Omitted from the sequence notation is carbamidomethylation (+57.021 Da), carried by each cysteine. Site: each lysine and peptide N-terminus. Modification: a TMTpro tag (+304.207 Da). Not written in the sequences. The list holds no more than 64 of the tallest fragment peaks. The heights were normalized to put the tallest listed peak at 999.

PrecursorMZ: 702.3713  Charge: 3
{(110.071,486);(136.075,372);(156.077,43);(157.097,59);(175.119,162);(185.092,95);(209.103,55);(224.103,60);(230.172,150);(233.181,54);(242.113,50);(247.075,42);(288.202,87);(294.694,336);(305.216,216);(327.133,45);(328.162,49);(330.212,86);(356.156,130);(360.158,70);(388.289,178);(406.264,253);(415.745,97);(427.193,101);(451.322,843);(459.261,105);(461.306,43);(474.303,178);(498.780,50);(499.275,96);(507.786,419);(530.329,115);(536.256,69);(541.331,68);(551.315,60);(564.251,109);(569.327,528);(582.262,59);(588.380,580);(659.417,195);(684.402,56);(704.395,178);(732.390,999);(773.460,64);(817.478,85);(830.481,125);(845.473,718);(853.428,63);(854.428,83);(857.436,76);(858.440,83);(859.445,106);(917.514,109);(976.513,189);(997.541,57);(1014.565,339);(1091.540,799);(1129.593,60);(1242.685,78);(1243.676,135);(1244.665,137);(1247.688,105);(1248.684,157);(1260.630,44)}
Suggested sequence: TYYLMDPSGNAHK, probability 99%
Modified residues: only the fixed ones; Chemical formula: C82[13C]14H147N19[15N]4O27S; Intensity explained: 81%; Cleavages seen: 12 of 12; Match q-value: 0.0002; Source protein: 3-phosphoinositide-dependent protein kinase 1 (PDPK1, O15530); Organism: Homo sapiens; Measured neutral mass: 2104.092 Da
Identified fragments: b3 732.390, y1 451.322, b6 1091.540, b4 845.473, y2 588.380, b2 569.327, imm. H 110.071, y7(2+) 507.786, imm. Y 136.075, y7 1014.565, y2(2+) 294.694, b1 406.264, tag ion 305.216, y3 659.417, b5 976.513, a3 704.395, int(PSGN) 356.156, y5 830.481, y6 917.514, int(PSGNAH) 564.251, y6(2+) 459.261, int(PSGNA) 427.193, y5(2+) 415.745, y7-NH3(2+) 499.275, int(PS) 185.092, y3(2+) 330.212, a4 817.478, int(LMD) 360.158, a2 541.331, y4 773.460, y8 1129.593, int(PSG-H2O) 224.103, b2-H2O 551.315, int(PS-CO) 157.097, y7-NH3 997.541, int(AH) 209.103, int(PSG) 242.113, y7-H2O(2+) 498.780, int(YY) 327.133, y9 1260.630, int(MD) 247.075

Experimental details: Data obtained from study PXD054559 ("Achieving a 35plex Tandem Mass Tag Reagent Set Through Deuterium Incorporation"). The sample material stems from Homo sapiens. Experimental condition: material: cells. Enzymatic digestion was performed using trypsin. The experiment used HCD for fragmentation.